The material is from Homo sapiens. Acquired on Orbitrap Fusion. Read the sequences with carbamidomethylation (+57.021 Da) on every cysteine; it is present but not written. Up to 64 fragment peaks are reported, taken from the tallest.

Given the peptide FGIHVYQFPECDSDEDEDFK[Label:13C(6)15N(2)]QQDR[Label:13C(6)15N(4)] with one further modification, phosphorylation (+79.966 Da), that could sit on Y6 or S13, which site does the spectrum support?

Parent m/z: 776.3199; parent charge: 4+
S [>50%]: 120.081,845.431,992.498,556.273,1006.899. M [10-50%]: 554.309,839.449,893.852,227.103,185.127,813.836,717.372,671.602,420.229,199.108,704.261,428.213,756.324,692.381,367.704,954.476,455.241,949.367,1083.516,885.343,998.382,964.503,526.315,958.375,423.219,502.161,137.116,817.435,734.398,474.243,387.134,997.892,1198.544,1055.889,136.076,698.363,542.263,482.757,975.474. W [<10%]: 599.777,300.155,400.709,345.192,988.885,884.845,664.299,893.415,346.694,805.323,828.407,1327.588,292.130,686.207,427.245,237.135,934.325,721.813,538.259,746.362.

Ion(s) b6 at 717.372, b7 at 845.431 and b8 at 992.498: match for S13, no match for Y6. The site turns out to be S13: FGIHVYQFPECDS[Phospho]DEDEDFK[Label:13C(6)15N(2)]QQDR[Label:13C(6)15N(4)].

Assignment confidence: very strong, 99%
Peak identities: {"120.081": "F immonium", "136.076": "Y immonium", "185.127": "y1", "199.108": "internal-PE-CO", "227.103": "internal-PE", "237.135": "internal-HV", "292.130": "internal-YQ", "300.155": "y2", "346.694": "y5++", "387.134": "internal-PEC", "420.229": "y6++", "423.219": "b7++", "427.245": "a4", "428.213": "y3", "455.241": "b4", "502.161": "internal-PECD", "526.315": "a5", "538.259": "y4-H2O", "542.263": "y8++", "554.309": "b5", "556.273": "y4", "599.777": "y9++", "664.299": "y10++", "692.381": "y5", "704.261": "y16+++", "717.372": "b6", "721.813": "y11++", "756.324": "y12-H3PO4++", "813.836": "y13-H3PO4++", "817.435": "a7", "828.407": "b7-NH3", "839.449": "y6", "845.431": "b7", "893.852": "y14-H3PO4++", "934.325": "y14-NH3++", "954.476": "y7", "958.375": "y15-H3PO4++", "964.503": "a8", "975.474": "b8-NH3", "992.498": "b8", "1006.899": "y16-H3PO4++", "1055.889": "y16++", "1083.516": "y8", "1198.544": "y9", "1327.588": "y10"}